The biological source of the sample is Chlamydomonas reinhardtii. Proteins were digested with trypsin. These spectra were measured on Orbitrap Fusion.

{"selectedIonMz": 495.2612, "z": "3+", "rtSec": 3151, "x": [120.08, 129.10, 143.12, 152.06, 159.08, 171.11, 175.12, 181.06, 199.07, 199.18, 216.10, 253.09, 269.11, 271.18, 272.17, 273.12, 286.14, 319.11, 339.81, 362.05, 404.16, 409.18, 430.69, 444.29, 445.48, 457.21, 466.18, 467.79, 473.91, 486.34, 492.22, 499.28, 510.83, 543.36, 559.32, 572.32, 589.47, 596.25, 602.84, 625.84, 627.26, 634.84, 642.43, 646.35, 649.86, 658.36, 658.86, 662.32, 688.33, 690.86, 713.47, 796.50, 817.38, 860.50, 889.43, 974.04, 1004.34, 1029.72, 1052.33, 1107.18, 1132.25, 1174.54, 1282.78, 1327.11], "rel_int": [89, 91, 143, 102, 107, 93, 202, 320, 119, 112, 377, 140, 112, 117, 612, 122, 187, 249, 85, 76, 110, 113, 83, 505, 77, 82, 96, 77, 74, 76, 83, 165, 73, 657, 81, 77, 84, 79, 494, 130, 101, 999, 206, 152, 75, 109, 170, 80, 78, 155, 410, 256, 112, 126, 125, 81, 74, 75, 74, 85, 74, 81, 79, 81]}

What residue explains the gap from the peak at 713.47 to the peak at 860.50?
With a residue mass of 147.04, methionine (M) with oxidation matches the gap of 147.03.

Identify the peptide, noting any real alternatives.
SQGVDHM(ox)AVVGVIR, 99%

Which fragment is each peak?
[(634.84, "y12^2+"), (543.36, "y5"), (444.29, "y4"), (602.84, "y12-CH4SO^2+"), (713.47, "y7"), (216.10, "b2"), (796.50, "y8-CH4SO"), (642.43, "y6"), (175.12, "y1"), (499.28, "y9^2+"), (625.84, "y12-H2O^2+"), (860.50, "y8"), (273.12, "b3"), (199.07, "b2-NH3"), (271.18, "y2-NH3"), (409.18, "internal GVDH")]

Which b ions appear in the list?
b2 and b3.